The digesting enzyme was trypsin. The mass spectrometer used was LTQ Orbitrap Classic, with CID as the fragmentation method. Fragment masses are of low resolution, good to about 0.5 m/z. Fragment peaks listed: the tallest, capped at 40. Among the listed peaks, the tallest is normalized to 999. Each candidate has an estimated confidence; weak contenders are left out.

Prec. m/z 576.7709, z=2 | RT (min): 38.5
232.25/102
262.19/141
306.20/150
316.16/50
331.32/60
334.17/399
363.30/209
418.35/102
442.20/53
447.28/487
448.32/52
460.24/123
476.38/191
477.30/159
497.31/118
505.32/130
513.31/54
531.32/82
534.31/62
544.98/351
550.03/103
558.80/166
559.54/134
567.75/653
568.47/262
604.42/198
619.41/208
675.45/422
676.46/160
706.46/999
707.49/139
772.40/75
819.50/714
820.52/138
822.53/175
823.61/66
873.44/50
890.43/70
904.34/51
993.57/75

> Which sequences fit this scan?
M(ox)WLSNSSVGR
P(correct): 0.85

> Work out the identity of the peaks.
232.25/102 y2+
262.19/141 n/a
306.20/150 a2+
316.16/50 b2-H2O+
331.32/60 y3+
334.17/399 b2+
363.30/209 n/a
418.35/102 y4+
442.20/53 n/a
447.28/487 b3+
448.32/52 b3+ M+1
460.24/123 n/a
476.38/191 n/a
477.30/159 n/a
497.31/118 n/a
505.32/130 y5+
513.31/54 n/a
531.32/82 n/a
534.31/62 b4+
544.98/351 n/a
550.03/103 n/a
558.80/166 n/a
559.54/134 n/a
567.75/653 p-H2O++
568.47/262 n/a
604.42/198 n/a
619.41/208 y6+
675.45/422 n/a
676.46/160 n/a
706.46/999 y7+
707.49/139 y7+ M+1
772.40/75 n/a
819.50/714 y8+
820.52/138 y8+ M+1
822.53/175 b7+
823.61/66 b7+ M+1
873.44/50 n/a
890.43/70 n/a
904.34/51 b8-NH3+
993.57/75 n/a